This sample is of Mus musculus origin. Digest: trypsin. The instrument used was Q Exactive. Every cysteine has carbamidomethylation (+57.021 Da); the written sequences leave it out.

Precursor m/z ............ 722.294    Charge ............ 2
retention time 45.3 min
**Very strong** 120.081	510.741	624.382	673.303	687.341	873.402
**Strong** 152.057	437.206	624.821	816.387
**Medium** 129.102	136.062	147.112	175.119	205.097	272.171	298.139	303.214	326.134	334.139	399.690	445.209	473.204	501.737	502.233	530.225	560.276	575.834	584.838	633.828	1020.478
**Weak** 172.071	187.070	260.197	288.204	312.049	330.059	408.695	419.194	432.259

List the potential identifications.
1) (pyro)-QDVFGEGS(ph)EERK, 99%

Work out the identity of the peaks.
F immonium (120.081); y8-H3PO4+ (873.402); precursor-H3PO4++ (673.303); y6-H3PO4+ (687.341); y9-H3PO4++ (510.741); y8-H3PO4++ (437.206); y7-H3PO4+ (816.387); b4+ (473.204); a3+ (298.139); b5+ (530.225); y10-H3PO4++ (560.276); y1-H2O+ (129.102); b3+ (326.134); y2+ (303.214); y9-H3PO4+ (1020.478); a4+ (445.209); a5+ (502.233); FGE internal (334.139); FG internal (205.097); y1+ (147.112); y3+ (432.259); y7-H3PO4++ (408.695); DVFG internal (419.194); GE internal (187.070)

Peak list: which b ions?
b3, b4 and b5.

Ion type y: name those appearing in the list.
y1, y2 and y3.

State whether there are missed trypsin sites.
Uncut after R11; total 1.

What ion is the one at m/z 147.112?
The ion y1+ accounts for m/z 147.112: the last residue (K), charge 1+.